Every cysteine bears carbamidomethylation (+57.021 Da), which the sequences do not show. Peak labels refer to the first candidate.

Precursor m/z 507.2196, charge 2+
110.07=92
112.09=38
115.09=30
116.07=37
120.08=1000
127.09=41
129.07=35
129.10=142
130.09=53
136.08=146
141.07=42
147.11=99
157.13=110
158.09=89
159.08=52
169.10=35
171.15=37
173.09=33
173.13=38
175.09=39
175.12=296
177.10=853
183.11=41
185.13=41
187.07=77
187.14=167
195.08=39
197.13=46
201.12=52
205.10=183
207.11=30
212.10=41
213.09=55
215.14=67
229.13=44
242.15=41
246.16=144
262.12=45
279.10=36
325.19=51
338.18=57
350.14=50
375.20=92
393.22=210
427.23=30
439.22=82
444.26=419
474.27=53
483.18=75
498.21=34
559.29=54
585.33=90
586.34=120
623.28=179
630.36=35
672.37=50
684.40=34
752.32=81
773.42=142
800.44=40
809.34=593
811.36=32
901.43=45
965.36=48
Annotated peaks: y1 +R = 175.12 | y2 +A = 246.16 | y3 +F = 393.22 | y5 +DD = 623.28 | y6 +E = 752.32 | y7 +G = 809.34 | b2 +GF = 205.10 | b3 +G = 262.12 | y1-NH3 = 158.09 | y2-NH3 = 229.13 | a2 = 177.10 | p-H2O^2+ = 498.21 | int. GE-CO = 159.08 | int. GE = 187.07 | imm(R-NH3) = 112.09 | imm(F) = 120.08
Peptide: GFGEDDFAR
Match confidence: secure
Close rivals: none
PTMs: none
Chemical formula: C44H60N12O16
Calculated mass: 1012.4250 Da
Bonds covered: 6 of 8
Source protein: D-arabinose 5-phosphate isomerase (kdsD2, Q1LRN3)
Residues: 181-189
Residues the ladder does not order: G1-F2
Likely interfering peptide: GAITIDPATR (2+), giving b2 = 129.07 | b3 = 242.15 | y4 = 444.26 | y6 = 672.37 | y7 = 773.42

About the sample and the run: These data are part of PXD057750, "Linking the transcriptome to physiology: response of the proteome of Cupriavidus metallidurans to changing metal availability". Species: Cupriavidus metallidurans CH34. The sample: medium: Tris-buffered mineral salt medium with sodium gluconate. For digestion, trypsin was used. Instrument: Orbitrap Exploris 480; fragmentation: HCD.